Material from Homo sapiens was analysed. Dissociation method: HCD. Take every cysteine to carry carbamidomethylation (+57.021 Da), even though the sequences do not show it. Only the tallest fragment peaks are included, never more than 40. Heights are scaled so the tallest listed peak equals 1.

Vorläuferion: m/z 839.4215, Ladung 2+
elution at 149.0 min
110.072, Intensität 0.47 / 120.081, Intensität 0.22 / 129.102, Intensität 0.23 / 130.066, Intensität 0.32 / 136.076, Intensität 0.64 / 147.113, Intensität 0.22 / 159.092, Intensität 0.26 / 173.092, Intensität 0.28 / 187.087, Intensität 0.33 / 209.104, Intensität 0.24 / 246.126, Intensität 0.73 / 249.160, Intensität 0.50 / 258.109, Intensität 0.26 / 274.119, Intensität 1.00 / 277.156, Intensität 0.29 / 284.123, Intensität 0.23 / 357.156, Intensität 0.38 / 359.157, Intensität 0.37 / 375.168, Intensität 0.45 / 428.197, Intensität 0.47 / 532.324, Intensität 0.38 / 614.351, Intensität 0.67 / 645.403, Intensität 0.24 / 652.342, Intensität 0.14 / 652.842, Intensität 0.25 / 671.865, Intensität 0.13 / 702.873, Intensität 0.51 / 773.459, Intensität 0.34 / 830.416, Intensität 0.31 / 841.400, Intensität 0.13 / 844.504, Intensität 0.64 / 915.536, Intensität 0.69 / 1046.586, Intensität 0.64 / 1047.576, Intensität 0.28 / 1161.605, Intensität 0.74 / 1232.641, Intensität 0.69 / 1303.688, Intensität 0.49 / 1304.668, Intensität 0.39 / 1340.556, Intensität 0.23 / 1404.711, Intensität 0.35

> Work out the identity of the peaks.
147.11 -> y1; 532.32 -> y4; 645.40 -> y5; 773.46 -> y6; 844.50 -> y7; 915.54 -> y8; 1046.59 -> y9; 1161.61 -> y10; 1232.64 -> y11; 1303.69 -> y12; 652.34 -> y12^2; 1404.71 -> y13; 702.87 -> y13^2; 274.12 -> b2; 375.17 -> b3; 129.10 -> y1-18; 357.16 -> b3-18; 428.20 -> b4-18; 246.13 -> a2; 830.42 -> p-18^2; 173.09 -> internal TA; 258.11 -> internal AAD; 359.16 -> internal TAAD; 159.09 -> imm(W)

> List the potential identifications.
SWTAADMAAQITQRK (0.99)

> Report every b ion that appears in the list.
b2 and b3.

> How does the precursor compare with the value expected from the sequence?
Compared with the calculated m/z (839.4225), the error amounts to -1.2 ppm.

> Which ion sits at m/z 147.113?
The ion observed at m/z 147.113 is y1. It represents the last residue (K), charge 1+.

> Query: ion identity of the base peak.
The peak at m/z 274.119 belongs to b2, i.e. the first 2 residues (SW), charge 1+.